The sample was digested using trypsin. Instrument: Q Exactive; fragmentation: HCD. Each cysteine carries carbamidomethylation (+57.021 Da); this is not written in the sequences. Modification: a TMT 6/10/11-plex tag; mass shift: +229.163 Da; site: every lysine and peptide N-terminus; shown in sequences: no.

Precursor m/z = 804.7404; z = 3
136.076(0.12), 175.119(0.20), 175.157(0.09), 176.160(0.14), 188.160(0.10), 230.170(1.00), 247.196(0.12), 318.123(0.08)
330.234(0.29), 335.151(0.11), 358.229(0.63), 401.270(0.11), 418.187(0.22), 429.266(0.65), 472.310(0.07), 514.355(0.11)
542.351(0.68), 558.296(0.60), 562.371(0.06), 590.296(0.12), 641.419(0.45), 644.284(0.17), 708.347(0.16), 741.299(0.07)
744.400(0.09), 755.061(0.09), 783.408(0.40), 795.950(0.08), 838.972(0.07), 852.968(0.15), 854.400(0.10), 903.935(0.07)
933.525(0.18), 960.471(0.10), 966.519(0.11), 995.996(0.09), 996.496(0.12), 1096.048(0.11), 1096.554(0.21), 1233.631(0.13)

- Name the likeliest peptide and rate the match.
  QAIVYEGQDKNPEM[Oxidation]CR
Probability: 99%

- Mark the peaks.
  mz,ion
175.119,y1
335.151,y2
590.296,y7^2
358.229,b1
429.266,b2
542.351,b3
641.419,b4
933.525,b6
1233.631,b9
795.950,b10^2
852.968,b11^2
318.123,y2-17
418.187,y3-64
644.284,y5-64
558.296,y7-64^2
330.234,a1
401.270,a2
514.355,a3
783.408,parent-64^3
472.310,int(KN)
136.076,imm(Y)
230.170,intact tag

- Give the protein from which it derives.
  Transcription factor COE3 (Ebf3, O08791), residues 137 to 152 (shared; other genes: 2).

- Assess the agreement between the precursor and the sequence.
  Calculation gives m/z 804.7399, hence an error of +0.6 ppm.